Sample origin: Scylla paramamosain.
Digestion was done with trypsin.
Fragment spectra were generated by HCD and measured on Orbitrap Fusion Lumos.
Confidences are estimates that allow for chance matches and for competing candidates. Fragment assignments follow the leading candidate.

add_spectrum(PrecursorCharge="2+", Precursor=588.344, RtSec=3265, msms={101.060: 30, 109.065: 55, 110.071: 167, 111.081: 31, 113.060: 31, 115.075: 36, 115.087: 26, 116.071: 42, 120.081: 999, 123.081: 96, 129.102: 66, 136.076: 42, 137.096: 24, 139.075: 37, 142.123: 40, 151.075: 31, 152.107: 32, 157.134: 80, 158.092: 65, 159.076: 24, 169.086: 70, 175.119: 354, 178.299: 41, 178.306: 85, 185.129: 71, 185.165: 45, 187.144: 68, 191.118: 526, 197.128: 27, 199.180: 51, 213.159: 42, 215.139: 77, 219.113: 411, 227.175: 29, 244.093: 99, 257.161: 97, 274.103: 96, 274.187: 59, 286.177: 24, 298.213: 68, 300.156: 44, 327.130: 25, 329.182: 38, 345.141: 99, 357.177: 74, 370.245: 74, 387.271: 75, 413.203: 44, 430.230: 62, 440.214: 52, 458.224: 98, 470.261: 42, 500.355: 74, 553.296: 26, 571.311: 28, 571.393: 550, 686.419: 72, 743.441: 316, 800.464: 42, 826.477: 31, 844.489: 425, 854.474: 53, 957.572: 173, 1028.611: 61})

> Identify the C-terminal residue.
Arginine (R)

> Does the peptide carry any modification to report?
No modifications to list.

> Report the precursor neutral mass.
1174.673 Da, obtained as 2 × (m/z − 1.00728).

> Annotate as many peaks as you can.
120.081 = F immonium, 571.393 = y5+, 191.118 = a2+, 844.489 = y8+, 219.113 = b2+, 175.119 = y1+, 743.441 = y7+, 957.572 = y9+, 244.093 = int(GDA), 345.141 = int(TGDA), 257.161 = y2-NH3+, 274.103 = int(TGD), 157.134 = int(AL-CO), 215.139 = int(LT), 387.271 = y3+, 370.245 = y3-NH3+, 357.177 = int(GDAL), 500.355 = y4+, 686.419 = y6+, 185.129 = int(AL), 187.144 = int(LT-CO), 298.213 = int(ALL), 158.092 = y1-NH3+, 1028.611 = y10+, 274.187 = y2+, 199.180 = int(LL-CO), 185.165 = int(LV-CO), 300.156 = int(DAL), 213.159 = int(LV), 826.477 = y8-H2O+, 227.175 = int(LL), 197.128 = int(LT-H2O), 286.177 = int(ALT), 159.076 = int(TG)

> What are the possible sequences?
FALTGDALLVR
Posterior probability: 99%

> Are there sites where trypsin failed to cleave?
There are none.

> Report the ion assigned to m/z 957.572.
m/z 957.572 is y9+: the last 9 residues (LTGDALLVR), charge 1+.

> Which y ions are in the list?
y1, y2, y3, y4, y5, y6, y7, y8, y9 and y10.

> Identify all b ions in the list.
b2.